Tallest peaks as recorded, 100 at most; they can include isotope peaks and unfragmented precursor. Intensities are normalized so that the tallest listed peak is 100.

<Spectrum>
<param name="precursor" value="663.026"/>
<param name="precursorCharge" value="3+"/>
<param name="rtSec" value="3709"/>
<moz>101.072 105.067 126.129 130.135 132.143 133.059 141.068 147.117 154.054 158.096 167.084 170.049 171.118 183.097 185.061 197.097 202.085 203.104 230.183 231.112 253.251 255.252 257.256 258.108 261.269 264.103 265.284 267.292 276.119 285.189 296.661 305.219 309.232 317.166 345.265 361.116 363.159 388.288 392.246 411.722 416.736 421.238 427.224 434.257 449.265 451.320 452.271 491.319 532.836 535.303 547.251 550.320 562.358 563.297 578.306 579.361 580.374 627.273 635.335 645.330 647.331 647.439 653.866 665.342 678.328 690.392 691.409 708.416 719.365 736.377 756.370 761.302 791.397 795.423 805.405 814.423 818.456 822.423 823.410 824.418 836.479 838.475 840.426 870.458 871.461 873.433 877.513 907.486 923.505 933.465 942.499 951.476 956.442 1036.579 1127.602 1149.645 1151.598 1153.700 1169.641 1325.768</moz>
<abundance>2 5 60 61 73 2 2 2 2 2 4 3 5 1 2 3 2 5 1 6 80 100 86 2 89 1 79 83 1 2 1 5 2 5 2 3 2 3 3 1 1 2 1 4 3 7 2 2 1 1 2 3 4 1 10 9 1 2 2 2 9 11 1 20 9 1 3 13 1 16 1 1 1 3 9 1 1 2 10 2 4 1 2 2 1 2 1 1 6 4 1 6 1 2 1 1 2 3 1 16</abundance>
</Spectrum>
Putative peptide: [+304.2071]-SGESASQLSQEQK[+304.2071] 99%
Modifications: a TMTpro tag on the N-terminus and a TMTpro tag on K13
Elemental formula: C70[13C]14H141N19[15N]4O31
Bonds covered: 11 of 12
Precursor neutral mass: 1986.056 Da
Residues whose order the peaks leave open: E11-Q12
Annotation:
101.07 → immonium Q
126.13 → reporter ion
130.14 → reporter ion
132.14 → reporter ion
392.25 → b1
449.27 → b2
451.32 → y1
550.32 → a3
562.36 → y2-17
578.31 → b3
647.33 → b4-18
665.34 → b4
708.42 → y3
736.38 → b5
805.41 → b6-18
818.46 → y4-18
823.41 → b6
824.42 → b6 iso1
836.48 → y4
923.51 → y5
933.47 → b7-18
951.48 → b7
1036.58 → y6
1151.60 → b9

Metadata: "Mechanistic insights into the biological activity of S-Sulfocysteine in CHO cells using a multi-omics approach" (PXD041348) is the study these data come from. Organism: Cricetulus griseus. enzyme=trypsin. The data come from timsTOF Pro.